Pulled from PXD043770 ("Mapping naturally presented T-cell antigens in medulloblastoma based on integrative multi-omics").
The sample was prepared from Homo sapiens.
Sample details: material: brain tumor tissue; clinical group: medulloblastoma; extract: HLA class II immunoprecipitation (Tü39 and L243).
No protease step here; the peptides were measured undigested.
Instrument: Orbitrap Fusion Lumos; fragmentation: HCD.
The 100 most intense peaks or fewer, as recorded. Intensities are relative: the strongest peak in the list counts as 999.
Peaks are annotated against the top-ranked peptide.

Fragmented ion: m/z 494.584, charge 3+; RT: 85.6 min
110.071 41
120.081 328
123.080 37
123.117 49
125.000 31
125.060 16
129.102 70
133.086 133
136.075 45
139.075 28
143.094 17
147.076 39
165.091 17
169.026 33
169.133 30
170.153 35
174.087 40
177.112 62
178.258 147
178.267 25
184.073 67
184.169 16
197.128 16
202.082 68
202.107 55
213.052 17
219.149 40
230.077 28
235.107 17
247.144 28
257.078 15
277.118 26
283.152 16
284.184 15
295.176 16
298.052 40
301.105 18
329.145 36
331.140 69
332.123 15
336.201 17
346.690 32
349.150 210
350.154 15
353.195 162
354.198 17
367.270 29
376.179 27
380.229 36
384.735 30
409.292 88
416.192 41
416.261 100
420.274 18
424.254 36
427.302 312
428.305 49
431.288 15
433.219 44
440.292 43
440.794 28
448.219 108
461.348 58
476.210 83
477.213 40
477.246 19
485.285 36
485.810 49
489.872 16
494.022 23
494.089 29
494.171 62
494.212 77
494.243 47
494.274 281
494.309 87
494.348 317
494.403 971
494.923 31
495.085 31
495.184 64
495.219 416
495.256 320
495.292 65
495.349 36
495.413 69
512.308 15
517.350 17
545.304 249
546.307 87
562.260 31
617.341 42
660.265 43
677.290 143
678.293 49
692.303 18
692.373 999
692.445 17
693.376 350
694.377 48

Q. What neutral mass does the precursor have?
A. Mass (neutral) 1480.730 Da, computed as (m/z − 1.00728) × 3.

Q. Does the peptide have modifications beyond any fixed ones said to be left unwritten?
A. No, there is none to report.

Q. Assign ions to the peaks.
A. y6 = 692.373; y6 isotope = 693.376; imm F = 120.081; y5 = 545.304; b3 = 349.150; b6 = 677.290; b4 = 448.219; y4 = 416.261; IFER internal = 546.307; FVND internal = 476.210; b3-H2O = 331.140; b2 = 202.082; b2-H2O = 184.073; b6 isotope = 678.293; y6 2nd isotope = 694.377; FER internal = 433.219; b6-NH3 = 660.265; FV-CO internal = 219.149; FVND internal isotope = 477.213; a2 = 174.087; y2 = 147.076; VND internal = 329.145; y6++ = 346.690; b5 = 562.260; FV internal = 247.144; ND internal = 230.077; FE internal = 277.118; SF internal = 235.107; b3-NH3 = 332.123; b3 isotope = 350.154

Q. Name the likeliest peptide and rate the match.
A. NSFVNDIFERIAG - 0.99

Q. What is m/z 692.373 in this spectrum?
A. m/z: 692.373 | Ion: y6 | Description: the last 6 residues (FERIAG), charge 1+

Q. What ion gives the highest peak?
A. The peak at m/z 692.373 belongs to y6, i.e. the last 6 residues (FERIAG), charge 1+.

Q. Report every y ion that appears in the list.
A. y2, y4, y5 and y6.